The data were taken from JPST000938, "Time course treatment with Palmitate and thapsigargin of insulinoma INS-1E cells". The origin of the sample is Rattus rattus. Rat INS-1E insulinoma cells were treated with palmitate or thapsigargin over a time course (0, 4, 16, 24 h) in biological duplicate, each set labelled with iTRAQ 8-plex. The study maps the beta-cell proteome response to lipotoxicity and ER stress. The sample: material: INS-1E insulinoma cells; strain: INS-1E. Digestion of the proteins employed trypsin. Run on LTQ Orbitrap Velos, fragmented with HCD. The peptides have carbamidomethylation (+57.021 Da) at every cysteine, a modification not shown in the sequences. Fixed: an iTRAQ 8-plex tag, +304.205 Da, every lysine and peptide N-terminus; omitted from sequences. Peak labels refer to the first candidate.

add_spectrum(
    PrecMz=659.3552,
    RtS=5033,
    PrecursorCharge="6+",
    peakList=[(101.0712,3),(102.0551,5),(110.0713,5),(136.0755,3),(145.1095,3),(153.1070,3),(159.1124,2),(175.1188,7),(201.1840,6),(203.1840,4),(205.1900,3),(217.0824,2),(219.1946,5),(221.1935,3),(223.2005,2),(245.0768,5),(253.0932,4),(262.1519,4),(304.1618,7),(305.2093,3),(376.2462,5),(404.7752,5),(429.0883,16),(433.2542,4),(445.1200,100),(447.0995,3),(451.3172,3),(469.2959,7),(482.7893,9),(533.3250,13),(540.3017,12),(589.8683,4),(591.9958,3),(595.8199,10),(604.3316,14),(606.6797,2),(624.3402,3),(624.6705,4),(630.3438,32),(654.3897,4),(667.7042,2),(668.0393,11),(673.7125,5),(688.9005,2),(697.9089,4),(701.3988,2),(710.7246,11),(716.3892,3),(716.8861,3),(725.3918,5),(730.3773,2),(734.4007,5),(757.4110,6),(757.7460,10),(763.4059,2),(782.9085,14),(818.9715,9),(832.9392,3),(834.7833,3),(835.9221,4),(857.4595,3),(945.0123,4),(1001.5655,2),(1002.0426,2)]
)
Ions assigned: y1 +R = 175.1188, y2 +E = 304.1618, y4++ +KE = 433.2542, y5++ +V = 482.7893, y6++ +D = 540.3017, y7++ +Q = 604.3316, y9++ +EL = 725.3918, y10++ +D = 782.9085, b1 +A = 376.2462, b2++ +K = 404.7752, b3++ +E = 469.2959, b4++ +Q = 533.3250, b5++ +I = 589.8683, b6++ +E = 654.3897, b7++ +S = 697.9089, b9++ +LE = 818.9715, b10+++ +H = 591.9958, b11++ +D = 945.0123, b11+++ = 630.3438, b12++ +L = 1001.5655, b12+++ = 668.0393, b13+++ +Q = 710.7246, b14+++ +A = 734.4007, b15+++ +S = 763.4059, b17+++ +VD = 834.7833, y7-NH3++ = 595.8199, y9-H2O++ = 716.3892, y9-NH3++ = 716.8861, b7-H2O++ = 688.9005, int(ES) = 217.0824, int(DE) = 245.0768, int(HD) = 253.0932, Q immonium = 101.0712, E immonium = 102.0551, H immonium = 110.0713, tag ion = 305.2093
Plausible peptides:
* AKEQIESLEHDLQASVDELQDVKEER - confident, 99%
Modified residues: only the fixed ones; Formula: C148[13C]21H280N45[15N]3O59; Monoisotopic mass: 3950.1001 Da; Precursor mass error: -3.2 ppm; Share of listed intensity explained: 54%; Precursor neutral mass: 3950.088 Da; Order not fixed by the main ion series: L8-E9, E18-L19, K23-E24